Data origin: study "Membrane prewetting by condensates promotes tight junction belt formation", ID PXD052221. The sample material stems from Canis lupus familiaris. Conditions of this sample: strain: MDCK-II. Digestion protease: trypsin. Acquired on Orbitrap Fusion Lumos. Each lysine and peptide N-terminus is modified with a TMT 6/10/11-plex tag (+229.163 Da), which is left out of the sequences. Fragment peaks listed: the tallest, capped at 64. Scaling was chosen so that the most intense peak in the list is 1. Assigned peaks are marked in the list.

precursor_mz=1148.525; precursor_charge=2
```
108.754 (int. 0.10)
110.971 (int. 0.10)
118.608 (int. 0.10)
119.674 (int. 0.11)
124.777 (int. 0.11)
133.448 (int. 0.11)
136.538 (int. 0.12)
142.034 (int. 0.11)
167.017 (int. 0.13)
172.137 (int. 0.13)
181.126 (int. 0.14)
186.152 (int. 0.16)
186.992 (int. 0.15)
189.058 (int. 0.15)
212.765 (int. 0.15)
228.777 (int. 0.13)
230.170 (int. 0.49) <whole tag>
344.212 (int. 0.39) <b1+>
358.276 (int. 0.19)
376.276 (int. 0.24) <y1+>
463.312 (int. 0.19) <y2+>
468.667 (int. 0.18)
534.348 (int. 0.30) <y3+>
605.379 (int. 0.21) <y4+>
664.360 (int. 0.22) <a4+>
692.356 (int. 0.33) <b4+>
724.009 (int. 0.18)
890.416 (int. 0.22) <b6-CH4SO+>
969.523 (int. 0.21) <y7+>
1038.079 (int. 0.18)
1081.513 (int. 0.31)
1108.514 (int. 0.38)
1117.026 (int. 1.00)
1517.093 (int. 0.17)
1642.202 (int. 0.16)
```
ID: NFSNM[+15.9949]DDEENYSAASK
Posterior probability: 90%
Elemental formula: C90[13C]8H148N22[15N]2O37S
Matched intensity: 37%
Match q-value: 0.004
Protein: Centromere/kinetochore protein zw10 homolog (ZW10, A0A8C0Q002)
Organism: Canis lupus
Precursor neutral mass: 2295.035 Da